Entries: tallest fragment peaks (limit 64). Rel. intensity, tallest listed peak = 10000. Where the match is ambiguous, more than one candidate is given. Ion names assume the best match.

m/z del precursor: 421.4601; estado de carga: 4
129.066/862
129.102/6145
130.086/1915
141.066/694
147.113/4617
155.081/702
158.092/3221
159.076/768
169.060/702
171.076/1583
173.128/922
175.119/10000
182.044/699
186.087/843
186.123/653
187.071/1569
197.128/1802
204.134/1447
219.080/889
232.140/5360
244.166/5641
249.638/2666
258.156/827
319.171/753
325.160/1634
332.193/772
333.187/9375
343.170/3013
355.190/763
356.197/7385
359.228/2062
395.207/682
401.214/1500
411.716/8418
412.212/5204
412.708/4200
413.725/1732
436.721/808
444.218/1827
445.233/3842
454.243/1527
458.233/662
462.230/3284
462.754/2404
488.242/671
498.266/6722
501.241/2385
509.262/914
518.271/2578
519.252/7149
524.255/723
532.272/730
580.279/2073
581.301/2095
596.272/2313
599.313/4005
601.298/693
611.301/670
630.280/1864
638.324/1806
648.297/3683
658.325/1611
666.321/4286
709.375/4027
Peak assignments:
175.119 y1 +R
232.140 y2 +G
333.187 y3 +T
462.230 y4 +E
519.252 y5 +G
648.297 y6 +E
258.156 b2 +TR
524.255 b4 +HE
709.375 b5 +K[+57.0215]
355.190 b5(2+)
454.243 b7(2+) +PT
518.271 b8(2+) +Q
611.301 b10(2+) +EG
158.092 y1-NH3
444.218 y4-H2O
501.241 y5-H2O
630.280 y6-H2O
445.233 b7-H2O(2+)
509.262 b8-H2O(2+)
Putative peptide: TRHEK[+57.0215]PTQEGETGR 0.75; else TRH[+57.0215]EKPTQEGETGR 0.05
Positional isomers that this scan does not fully resolve.
Observed mass: 1681.811 Da

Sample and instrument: Sample conditions: organism: Synechococcus; treatment: cyanophage infection. Enzyme: trypsin. Setup: Q Exactive, HCD.